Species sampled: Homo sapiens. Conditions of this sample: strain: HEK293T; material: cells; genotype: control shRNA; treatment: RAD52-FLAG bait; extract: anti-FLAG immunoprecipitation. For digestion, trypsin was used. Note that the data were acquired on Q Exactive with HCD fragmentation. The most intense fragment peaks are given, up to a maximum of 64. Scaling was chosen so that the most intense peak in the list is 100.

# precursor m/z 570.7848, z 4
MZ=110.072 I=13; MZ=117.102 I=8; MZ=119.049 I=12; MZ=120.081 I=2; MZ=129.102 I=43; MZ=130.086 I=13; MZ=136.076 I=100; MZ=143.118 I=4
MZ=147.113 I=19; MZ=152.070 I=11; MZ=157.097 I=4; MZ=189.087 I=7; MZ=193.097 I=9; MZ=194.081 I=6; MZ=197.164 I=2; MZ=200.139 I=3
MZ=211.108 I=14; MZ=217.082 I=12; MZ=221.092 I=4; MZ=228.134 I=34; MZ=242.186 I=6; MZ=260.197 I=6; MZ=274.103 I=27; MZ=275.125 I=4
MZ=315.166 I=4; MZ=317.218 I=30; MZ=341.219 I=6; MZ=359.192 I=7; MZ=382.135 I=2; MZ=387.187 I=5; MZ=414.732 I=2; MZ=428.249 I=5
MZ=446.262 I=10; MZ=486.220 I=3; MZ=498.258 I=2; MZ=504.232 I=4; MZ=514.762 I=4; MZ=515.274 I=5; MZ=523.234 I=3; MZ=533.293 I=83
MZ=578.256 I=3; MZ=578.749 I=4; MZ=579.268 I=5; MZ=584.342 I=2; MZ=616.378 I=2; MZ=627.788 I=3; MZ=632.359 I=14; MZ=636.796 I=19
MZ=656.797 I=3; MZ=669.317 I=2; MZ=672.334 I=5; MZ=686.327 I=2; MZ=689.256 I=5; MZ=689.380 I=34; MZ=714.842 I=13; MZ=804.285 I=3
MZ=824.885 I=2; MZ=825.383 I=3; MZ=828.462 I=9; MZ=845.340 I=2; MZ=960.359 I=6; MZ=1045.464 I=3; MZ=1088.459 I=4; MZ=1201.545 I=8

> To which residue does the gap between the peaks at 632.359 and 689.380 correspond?
Peak-to-peak difference 57.021; matches glycine (G), residue mass 57.021.

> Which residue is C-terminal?
Lysine, symbol K.

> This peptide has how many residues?
A total of 21 residues.

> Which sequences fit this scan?
VQLKDGSYHEDVGYGVSEGLK, probability 99%

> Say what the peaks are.
imm. H: 110.072
y1-18: 129.102
y1-17: 130.086
imm. Y: 136.076
y1: 147.113
int. VG: 157.097
int. SE-28: 189.087
int. GY-28: 193.097
a2: 200.139
b2-17: 211.108
int. SE: 217.082
int. GY: 221.092
b2: 228.134
y2-18: 242.186
y2: 260.197
int. SEG: 274.103
y3: 317.218
b3: 341.219
int. HED: 382.135
int. SEGL: 387.187
y4-18: 428.249
y4: 446.262
b9^2: 514.762
y5: 533.293
b5: 584.342
b11-18^2: 627.788
y6: 632.359
b11^2: 636.796
b12^2: 686.327
y7: 689.380
b13^2: 714.842
b15^2: 824.885
b15^2 13C: 825.383

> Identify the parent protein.
DNA repair protein RAD52 homolog (RAD52, P43351), residues 113 to 133.

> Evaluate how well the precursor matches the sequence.
Since the calculated m/z is 570.7840, the error works out to +1.4 ppm.

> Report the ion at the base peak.
The ion at m/z 136.076 is imm. Y, corresponding to the immonium ion of tyrosine.

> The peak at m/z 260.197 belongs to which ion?
The annotation at m/z 260.197 is y2, which stands for the last 2 residues (LK), charge 1+.